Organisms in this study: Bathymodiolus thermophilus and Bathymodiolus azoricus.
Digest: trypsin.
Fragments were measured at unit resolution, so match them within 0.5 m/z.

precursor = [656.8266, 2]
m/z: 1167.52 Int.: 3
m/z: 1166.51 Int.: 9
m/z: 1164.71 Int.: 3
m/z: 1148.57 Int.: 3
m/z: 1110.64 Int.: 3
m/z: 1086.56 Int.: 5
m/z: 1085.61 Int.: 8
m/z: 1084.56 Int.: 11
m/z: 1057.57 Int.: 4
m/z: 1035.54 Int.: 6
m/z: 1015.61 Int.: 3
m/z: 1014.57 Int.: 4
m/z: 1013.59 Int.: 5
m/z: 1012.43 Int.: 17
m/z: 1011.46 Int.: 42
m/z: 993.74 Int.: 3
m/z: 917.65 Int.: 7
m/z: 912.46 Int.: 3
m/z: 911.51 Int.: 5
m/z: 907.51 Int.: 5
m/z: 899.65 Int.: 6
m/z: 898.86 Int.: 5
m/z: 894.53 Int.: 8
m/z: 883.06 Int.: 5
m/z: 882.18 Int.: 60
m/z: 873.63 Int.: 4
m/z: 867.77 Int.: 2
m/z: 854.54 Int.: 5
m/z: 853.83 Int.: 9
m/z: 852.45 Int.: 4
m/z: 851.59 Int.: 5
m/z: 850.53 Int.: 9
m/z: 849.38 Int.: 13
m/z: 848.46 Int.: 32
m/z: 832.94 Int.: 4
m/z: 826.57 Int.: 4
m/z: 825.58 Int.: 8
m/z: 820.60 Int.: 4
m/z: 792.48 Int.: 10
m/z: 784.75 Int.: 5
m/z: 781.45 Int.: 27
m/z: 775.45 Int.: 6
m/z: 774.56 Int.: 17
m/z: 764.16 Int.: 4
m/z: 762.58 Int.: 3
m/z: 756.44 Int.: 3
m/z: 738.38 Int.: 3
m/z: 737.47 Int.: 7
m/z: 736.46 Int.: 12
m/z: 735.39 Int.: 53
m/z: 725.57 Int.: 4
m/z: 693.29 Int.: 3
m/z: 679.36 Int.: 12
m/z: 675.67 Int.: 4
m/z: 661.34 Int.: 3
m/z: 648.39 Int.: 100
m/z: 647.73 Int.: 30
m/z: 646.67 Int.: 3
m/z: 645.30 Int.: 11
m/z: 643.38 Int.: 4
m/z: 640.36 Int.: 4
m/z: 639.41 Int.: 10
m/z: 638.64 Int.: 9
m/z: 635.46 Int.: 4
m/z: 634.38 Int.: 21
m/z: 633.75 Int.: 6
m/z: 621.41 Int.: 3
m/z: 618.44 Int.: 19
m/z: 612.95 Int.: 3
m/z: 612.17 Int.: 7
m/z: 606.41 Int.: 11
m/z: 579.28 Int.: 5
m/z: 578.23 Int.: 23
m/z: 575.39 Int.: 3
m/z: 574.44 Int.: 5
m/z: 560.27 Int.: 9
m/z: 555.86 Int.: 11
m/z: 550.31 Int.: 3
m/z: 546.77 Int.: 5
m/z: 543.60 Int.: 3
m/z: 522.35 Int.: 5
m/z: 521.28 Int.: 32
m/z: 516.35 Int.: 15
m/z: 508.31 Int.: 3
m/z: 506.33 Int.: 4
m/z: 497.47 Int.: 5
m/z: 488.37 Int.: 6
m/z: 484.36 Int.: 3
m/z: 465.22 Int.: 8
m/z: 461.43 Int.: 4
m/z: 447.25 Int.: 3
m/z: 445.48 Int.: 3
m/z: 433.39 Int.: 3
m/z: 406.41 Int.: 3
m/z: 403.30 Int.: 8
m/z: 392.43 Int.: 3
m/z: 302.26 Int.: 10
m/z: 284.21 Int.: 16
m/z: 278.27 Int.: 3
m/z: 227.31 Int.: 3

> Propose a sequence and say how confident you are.
  DSVYLTLDQMK: 0.99

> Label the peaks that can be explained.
[(735.39, "y6"), (1011.46, "y8"), (848.46, "y7"), (521.28, "y4"), (647.73, "precursor-18^2"), (578.23, "b5"), (634.38, "y5"), (1012.43, "y8 iso1"), (284.21, "b3-18"), (849.38, "y7 iso1"), (736.46, "y6 iso1"), (679.36, "b6"), (555.86, "y9^2"), (302.26, "b3"), (792.48, "b7"), (1166.51, "b10"), (560.27, "b5-18"), (465.22, "b4"), (1035.54, "b9"), (522.35, "y4 iso1"), (579.28, "b5 iso1"), (907.51, "b8"), (635.46, "y5 iso1"), (1110.64, "y9"), (550.31, "a5"), (1167.52, "b10 iso1"), (278.27, "y2"), (661.34, "b6-18"), (1148.57, "b10-18"), (447.25, "b4-18")]